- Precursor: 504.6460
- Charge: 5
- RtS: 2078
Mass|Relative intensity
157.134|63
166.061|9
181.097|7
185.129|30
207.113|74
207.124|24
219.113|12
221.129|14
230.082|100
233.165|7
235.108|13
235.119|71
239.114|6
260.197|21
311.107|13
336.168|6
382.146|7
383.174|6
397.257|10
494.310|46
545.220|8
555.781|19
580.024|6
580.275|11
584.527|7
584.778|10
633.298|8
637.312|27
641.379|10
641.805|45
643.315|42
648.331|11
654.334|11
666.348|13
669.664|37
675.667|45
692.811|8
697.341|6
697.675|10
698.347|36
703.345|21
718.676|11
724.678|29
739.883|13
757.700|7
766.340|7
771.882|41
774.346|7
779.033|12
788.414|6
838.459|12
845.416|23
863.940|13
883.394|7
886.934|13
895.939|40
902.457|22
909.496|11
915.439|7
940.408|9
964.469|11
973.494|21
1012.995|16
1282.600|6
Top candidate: LAYM(ox)PHTFFIGDHANM(ox)FPHLK
Certainty: secure
Mods: oxidation on M4 and oxidation on M16 | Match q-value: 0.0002 | Source protein: UDP-N-acetylglucosamine--peptide N-acetylglucosaminyltransferase 110 kDa subunit (OGT, O15294) | Measured neutral mass: 2518.194 Da | Residues whose order the peaks leave open: L1-A2, G11-D12, L20-K21
Identified fragments:
157.134 → a2
185.129 → b2
207.113 → AY-CO internal
207.124 → PH-CO internal
235.108 → AY internal
235.119 → PH internal
239.114 → HT internal
260.197 → y2
311.107 → YM(ox) internal
336.168 → PHT internal
382.146 → AYM(ox) internal
397.257 → y3
494.310 → y4
545.220 → YM(ox)PH internal
555.781 → y9++
633.298 → y11-NH3++
641.379 → y5
641.805 → y11++
643.315 → y16+++
666.348 → y12-CH4SO++
675.667 → y17+++
698.347 → y12++
724.678 → y18+++
739.883 → y13-CH4SO++
771.882 → y13++
779.033 → y19+++
788.414 → y6
838.459 → y7-CH4SO
845.416 → y14++
863.940 → y15-CH4SO++
886.934 → y15-H2O++
895.939 → y15++
902.457 → y7
909.496 → y8-CH4SO
964.469 → y16++
973.494 → y8
1012.995 → y17++
1282.600 → y11

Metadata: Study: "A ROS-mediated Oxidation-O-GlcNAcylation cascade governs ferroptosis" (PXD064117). Organism(s): Homo sapiens. Conditions of this sample: material: gel band of OGT protein; extract: SDS-PAGE in-gel trypsin digest. Proteolysis was carried out with trypsin. Instrument = Orbitrap Fusion Lumos; fragmentation = HCD.